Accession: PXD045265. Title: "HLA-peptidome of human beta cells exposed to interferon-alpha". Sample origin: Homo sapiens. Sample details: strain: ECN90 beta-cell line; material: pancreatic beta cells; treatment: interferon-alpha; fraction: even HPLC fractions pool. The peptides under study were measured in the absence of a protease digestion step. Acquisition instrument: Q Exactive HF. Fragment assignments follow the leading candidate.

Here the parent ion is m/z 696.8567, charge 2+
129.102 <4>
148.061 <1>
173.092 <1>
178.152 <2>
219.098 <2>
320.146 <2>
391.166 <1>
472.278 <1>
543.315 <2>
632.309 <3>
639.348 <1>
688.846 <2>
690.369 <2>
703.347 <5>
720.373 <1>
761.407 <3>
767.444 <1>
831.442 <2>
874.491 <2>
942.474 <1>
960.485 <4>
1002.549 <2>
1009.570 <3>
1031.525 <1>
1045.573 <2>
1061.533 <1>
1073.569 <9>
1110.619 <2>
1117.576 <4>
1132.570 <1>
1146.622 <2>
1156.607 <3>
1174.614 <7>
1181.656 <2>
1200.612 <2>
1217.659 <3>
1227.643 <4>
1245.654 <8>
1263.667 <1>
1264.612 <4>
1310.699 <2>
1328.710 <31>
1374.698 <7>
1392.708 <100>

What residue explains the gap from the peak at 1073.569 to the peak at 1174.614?
For a gap of 101.045, the match is threonine (T), with residue mass 101.048.

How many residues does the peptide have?
12 residues.

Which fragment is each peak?
y1: 148.06
y2: 219.10
y3: 320.15
y6: 690.37
y7: 761.41
y8: 874.49
y9: 1002.55
y10: 1117.58
y11: 1264.61
b3: 391.17
b5: 632.31
b6: 703.35
b7: 831.44
b8: 960.49
b9: 1073.57
b10: 1174.61
b11: 1245.65
y11-CH4SO: 1200.61
b6-CH4SO: 639.35
b7-CH4SO: 767.44
b8-H2O: 942.47
b9-CH4SO: 1009.57
b10-CH4SO: 1110.62
b10-H2O: 1156.61
b11-CH4SO: 1181.66
b11-H2O: 1227.64
a9: 1045.57
a10: 1146.62
a11: 1217.66
parent: 1392.71
int. KELT: 472.28

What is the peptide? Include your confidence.
KM(+15.99)DQLAKELTAE
ID confidence: very strong, 99%

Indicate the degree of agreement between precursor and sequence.
Theory gives m/z 696.8556; the error is then +1.6 ppm.

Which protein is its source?
Chromogranin-A (CHGA, P10645), residues 344 to 355.